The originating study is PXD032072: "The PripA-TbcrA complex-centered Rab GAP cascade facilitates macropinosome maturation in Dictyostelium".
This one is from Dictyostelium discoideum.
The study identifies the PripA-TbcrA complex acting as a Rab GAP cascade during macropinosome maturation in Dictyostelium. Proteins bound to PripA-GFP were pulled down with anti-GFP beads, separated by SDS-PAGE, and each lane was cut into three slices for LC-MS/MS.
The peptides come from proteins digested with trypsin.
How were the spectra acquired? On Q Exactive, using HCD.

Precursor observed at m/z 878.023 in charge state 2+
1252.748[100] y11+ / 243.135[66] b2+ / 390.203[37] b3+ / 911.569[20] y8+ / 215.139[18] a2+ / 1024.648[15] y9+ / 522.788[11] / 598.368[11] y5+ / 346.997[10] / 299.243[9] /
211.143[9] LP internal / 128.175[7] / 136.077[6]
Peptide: IEFLPMISLLNPVLR (confidence 90%)
Modified residues: none | Formula: C83H139N19O20S | Matched intensity: 86%